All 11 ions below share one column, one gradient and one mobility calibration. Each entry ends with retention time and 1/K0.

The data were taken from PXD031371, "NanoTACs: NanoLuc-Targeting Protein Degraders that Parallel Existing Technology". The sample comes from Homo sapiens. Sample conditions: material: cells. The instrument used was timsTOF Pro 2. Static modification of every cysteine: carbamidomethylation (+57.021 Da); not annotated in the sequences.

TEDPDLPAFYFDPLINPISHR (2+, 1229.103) RT 108.8 min; 1/K0 = 1.276
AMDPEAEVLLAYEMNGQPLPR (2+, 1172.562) RT 105.5 min; 1/K0 = 1.253
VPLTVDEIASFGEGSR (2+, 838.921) RT 93.9 min; 1/K0 = 1.031
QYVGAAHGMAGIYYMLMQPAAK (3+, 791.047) RT 99.4 min; 1/K0 = 1.048
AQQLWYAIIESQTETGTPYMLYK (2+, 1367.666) RT 109.7 min; 1/K0 = 1.328
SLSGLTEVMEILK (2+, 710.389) RT 107.6 min; 1/K0 = 0.968
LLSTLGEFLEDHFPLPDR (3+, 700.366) RT 110.1 min; 1/K0 = 0.880
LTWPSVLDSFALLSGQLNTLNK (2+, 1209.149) RT 118.5 min; 1/K0 = 1.316
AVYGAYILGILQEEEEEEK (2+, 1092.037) RT 108.4 min; 1/K0 = 1.332
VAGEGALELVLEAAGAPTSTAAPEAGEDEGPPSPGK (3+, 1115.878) RT 107.8 min; 1/K0 = 1.054
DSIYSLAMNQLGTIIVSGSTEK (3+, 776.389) RT 112.8 min; 1/K0 = 0.990